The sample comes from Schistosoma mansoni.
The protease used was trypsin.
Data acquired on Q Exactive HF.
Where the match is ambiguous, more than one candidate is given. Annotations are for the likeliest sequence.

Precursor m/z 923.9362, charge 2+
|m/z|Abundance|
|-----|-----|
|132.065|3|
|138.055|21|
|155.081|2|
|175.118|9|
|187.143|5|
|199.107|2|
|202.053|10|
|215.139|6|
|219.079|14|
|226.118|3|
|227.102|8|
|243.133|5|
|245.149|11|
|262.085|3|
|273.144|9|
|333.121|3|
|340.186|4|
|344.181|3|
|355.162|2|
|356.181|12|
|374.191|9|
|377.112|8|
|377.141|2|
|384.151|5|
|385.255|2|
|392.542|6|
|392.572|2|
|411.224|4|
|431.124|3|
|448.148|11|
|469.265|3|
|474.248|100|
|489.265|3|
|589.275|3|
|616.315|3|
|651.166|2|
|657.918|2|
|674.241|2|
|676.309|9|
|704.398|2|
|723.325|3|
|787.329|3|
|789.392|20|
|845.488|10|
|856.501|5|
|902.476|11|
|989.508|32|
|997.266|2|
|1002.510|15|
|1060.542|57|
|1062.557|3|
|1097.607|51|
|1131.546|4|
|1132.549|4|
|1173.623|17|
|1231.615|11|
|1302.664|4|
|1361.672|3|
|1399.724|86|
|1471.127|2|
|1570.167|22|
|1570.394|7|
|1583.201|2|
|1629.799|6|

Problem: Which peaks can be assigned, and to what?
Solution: 175.12 = y1; 474.25 = y4; 589.28 = y5; 676.31 = y6; 789.39 = y7; 902.48 = y8; 989.51 = y9; 1060.54 = y10; 1173.62 = y11; 1302.66 = y12; 1399.72 = y13; 219.08 = b2; 333.12 = b3; 448.15 = b4; 674.24 = b6; 787.33 = b7; 155.08 = b2-CH4SO; 384.15 = b4-CH4SO; 431.12 = b4-NH3; 723.33 = b7-CH4SO; 199.11 = internal PE-CO; 215.14 = internal EI-CO; 227.10 = internal PE; 243.13 = internal EI; 262.09 = internal M(ox)N; 340.19 = internal PEI; 377.11 = internal M(ox)ND; 411.22 = internal PEIA

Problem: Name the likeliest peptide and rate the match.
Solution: AM(ox)NDPEIASILSDPAMR
Probability correct: 99%
Likely also present: FNDM(ox)NIPGSPFQVPIR (2+), giving 377.14 = b3; 385.26 = y3; 856.50 = y7; 1097.61 = y10